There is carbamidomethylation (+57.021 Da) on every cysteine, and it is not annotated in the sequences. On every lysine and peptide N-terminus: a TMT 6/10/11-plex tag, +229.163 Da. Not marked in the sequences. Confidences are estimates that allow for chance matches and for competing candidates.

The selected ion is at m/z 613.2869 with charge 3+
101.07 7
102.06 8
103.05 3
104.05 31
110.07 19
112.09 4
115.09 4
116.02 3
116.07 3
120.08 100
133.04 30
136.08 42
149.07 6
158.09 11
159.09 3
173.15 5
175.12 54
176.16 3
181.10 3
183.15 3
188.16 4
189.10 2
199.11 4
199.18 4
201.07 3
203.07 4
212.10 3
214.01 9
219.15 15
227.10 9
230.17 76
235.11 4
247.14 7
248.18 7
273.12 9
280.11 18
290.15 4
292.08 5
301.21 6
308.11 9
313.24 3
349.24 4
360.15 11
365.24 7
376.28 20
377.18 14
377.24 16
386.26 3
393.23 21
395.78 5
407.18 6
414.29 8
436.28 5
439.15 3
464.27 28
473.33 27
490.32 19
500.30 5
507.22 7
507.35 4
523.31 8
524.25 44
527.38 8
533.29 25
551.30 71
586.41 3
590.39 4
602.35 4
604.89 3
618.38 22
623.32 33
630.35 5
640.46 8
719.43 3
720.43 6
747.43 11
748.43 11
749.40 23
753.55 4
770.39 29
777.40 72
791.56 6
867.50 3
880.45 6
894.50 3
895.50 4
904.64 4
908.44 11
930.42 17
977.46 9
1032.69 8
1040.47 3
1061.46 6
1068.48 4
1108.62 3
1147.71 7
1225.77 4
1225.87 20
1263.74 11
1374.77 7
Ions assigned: {"y1": 175.12, "y2": 290.15, "y3": 377.18, "y4": 524.25, "y5": 623.32, "y6": 770.39, "y7": 930.42, "y8": 1061.46, "b1": 393.23, "b2": 464.27, "b3": 551.30, "b5": 777.40, "b6": 908.44, "b7": 1068.48, "y1-NH3": 158.09, "y2-NH3": 273.12, "y3-NH3": 360.15, "y4-NH3": 507.22, "b3-H2O": 533.29, "b4-H2O": 630.35, "a1": 365.24, "a2": 436.28, "a3": 523.31, "a5": 749.40, "a6": 880.45, "a7": 1040.47, "int. PE-CO": 199.11, "int. SD": 203.07, "int. FV-CO": 219.15, "int. PE": 227.10, "int. FS": 235.11, "int. FV": 247.14, "int. CF-CO": 280.11, "int. MC": 292.08, "int. CF": 308.11, "int. CFV": 407.18, "int. MCF": 439.15, "Imm-E": 102.06, "Imm-M": 104.05, "Imm-R-NH3": 112.09, "Imm-F": 120.08, "Imm-C(cam)": 133.04, "Imm-Y": 136.08, "cleaved tag": 230.17}
Leading candidate: YASPEMCFVFSDR
P(correct): 99%
Formula: C79[13C]4H121N18[15N]O24S2
Precursor error: +0.6 ppm
Intensity explained: 70%
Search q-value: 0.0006
Taxon: Homo sapiens
Precursor neutral mass: 1836.839 Da
Order not shown by the fragments: P4-E5

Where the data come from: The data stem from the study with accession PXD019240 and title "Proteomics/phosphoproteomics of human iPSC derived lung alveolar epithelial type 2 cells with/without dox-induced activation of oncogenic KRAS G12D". Sample species: Homo sapiens. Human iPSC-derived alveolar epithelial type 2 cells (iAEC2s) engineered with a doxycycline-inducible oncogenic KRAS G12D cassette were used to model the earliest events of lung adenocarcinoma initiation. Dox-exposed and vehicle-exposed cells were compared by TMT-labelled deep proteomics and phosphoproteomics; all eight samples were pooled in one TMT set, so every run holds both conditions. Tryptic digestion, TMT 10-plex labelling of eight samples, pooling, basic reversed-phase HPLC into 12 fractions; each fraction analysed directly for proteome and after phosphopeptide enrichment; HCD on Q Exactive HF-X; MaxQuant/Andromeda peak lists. Experimental condition: strain: iPSC line with NKX2-1 GFP and SFTPC tdTomato reporters; material: iPSC-derived alveolar epithelial type 2 cells; genotype: doxycycline-inducible KRAS G12D in AAVS1; extract: whole proteome; tmt mix: doxycycline vs vehicle. Digestion of the proteins employed trypsin. The instrument was Q Exactive HF-X. The software merged each recognised isotope cluster into one peak at charge 1.